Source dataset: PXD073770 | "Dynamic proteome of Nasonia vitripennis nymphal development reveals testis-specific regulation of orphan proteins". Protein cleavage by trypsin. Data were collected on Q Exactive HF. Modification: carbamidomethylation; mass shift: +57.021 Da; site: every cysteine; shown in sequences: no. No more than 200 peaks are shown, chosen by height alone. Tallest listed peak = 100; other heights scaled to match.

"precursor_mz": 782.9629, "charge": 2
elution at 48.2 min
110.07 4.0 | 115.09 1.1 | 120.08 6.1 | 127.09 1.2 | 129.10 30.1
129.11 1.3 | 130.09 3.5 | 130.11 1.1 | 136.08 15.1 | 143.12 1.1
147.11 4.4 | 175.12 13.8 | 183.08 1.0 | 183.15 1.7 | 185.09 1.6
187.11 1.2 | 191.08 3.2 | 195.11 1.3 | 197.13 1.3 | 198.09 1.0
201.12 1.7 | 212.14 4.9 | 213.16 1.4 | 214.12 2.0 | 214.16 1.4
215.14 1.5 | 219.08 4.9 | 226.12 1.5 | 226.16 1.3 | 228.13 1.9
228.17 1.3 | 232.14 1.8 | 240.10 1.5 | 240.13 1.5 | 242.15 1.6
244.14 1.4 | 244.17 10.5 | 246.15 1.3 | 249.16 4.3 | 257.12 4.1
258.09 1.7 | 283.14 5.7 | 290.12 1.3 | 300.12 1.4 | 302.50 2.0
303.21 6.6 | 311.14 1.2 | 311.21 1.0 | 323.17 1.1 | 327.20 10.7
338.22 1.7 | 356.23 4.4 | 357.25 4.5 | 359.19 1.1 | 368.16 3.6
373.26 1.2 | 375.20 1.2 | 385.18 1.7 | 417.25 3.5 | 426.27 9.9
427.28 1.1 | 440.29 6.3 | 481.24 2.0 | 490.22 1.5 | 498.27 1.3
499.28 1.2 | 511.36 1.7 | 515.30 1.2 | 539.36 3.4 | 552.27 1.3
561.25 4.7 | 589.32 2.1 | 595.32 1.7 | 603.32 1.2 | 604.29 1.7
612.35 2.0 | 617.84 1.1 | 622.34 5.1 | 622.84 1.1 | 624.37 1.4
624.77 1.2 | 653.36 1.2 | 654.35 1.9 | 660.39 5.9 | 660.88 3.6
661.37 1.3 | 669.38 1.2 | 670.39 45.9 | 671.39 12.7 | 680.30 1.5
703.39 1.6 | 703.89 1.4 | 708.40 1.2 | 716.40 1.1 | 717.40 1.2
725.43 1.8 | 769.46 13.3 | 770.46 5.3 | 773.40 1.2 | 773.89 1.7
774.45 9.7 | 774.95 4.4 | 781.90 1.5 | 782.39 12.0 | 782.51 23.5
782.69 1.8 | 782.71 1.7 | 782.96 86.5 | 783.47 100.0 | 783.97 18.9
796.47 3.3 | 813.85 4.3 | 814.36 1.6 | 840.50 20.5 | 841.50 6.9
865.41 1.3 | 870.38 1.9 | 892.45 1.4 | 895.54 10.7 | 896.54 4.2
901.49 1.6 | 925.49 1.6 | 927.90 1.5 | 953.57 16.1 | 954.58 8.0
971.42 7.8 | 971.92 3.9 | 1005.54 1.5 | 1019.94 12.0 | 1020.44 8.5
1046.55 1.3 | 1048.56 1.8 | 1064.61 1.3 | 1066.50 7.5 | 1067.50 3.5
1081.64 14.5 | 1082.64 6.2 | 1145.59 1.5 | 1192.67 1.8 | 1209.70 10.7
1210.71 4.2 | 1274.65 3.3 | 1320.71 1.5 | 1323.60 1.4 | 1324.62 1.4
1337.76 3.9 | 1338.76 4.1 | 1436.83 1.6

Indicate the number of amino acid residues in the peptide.
14 residues in total.

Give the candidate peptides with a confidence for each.
1. KVQQQLAVPGVLER - 0.99

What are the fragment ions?
129.11: immonium R, 175.12: y1, 197.13: internal VP, 213.16: internal VL, 214.16: internal QL-CO, 228.13: internal VQ, 228.17: b2, 242.15: internal QL, 257.12: internal QQ, 338.22: b3-H2O, 356.23: b3, 385.18: internal QQQ, 417.25: y3, 498.27: internal QQQL, 499.28: y4-NH3, 595.32: b5-NH3, 612.35: b5, 653.36: y6-NH3, 660.39: y12-H2O²⁺, 660.88: y12-NH3²⁺, 669.38: y12²⁺, 670.39: y6, 671.39: y6 M+1, 708.40: b6-NH3, 725.43: b6, 769.46: y7, 770.46: y7 M+1, 774.45: p-NH3²⁺, 774.95: p-NH3²⁺ M+1, 782.96: p²⁺, 783.47: p²⁺ M+1, 783.97: p²⁺ M+2, 796.47: b7, 840.50: y8, 841.50: y8 M+1, 895.54: b8, 896.54: b8 M+1, 953.57: y9, 954.58: y9 M+1, 1064.61: y10-NH3, 1081.64: y10, 1082.64: y10 M+1, 1192.67: y11-NH3, 1209.70: y11, 1210.71: y11 M+1, 1320.71: y12-NH3, 1337.76: y12, 1338.76: y12 M+1, 1436.83: y13

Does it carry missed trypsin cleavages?
missed=1; after K1.

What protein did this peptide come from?
Glutathione synthetase (100119189, A0A7M7QND2), residues 310 to 323.

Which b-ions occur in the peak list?
b2, b3, b5, b6, b7 and b8.

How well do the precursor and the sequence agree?
+1.0 ppm, based on a calculated m/z of 782.9621.